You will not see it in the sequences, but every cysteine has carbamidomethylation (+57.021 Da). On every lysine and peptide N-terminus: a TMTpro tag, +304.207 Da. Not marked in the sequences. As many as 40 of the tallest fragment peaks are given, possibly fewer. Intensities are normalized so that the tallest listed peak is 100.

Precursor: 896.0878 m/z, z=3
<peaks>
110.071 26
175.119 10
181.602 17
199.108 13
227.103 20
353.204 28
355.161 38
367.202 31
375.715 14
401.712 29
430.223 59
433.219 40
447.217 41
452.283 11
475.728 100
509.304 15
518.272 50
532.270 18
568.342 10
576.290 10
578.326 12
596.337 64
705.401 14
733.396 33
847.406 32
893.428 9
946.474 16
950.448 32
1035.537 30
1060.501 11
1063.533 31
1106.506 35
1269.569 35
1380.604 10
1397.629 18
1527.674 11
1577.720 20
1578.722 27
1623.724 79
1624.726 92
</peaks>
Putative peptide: FGSHCGIPEQYCVS[Formyl]GVNTWR [high, 85%] / anything else [very low, 15%]
Modified residues: formylation on S14 | Calculated mass: 2685.2389 Da | Precursor mass error: +1.0 ppm | Share of listed intensity explained: 74% | Backbone bonds with an ion: 14 of 19 | Source protein: Myoferlin (Myof, Q69ZN7) | Precursor neutral mass: 2685.242 Da | Order not fixed by the main ion series: P8-E9, S14-V16, N17-W19
Assigned peaks: {"110.071": "immonium H", "175.119": "y_1", "199.108": "int PE-CO", "227.103": "int PE", "355.161": "int PEQ", "367.202": "b_4 2+", "447.217": "b_5 2+", "452.283": "b_1", "475.728": "b_6 2+", "509.304": "b_2", "532.270": "b_7 2+", "568.342": "a_3", "576.290": "y_4", "578.326": "b_3-H2O", "596.337": "b_3", "705.401": "a_4", "733.396": "b_4", "847.406": "y_7", "893.428": "b_5", "946.474": "y_8", "950.448": "b_6", "1035.537": "a_7", "1063.533": "b_7", "1106.506": "y_9", "1269.569": "y_10", "1380.604": "y_11-NH3", "1397.629": "y_11", "1623.724": "y_13", "1624.726": "y_13 isotope"}

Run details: The sample was prepared from Mus musculus. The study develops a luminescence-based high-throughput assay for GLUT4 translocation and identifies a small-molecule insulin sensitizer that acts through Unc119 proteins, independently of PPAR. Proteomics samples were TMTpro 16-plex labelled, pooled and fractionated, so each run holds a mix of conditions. Proteins were proteolysed with trypsin. The instrument in this experiment was Orbitrap Eclipse; ions were fragmented by HCD.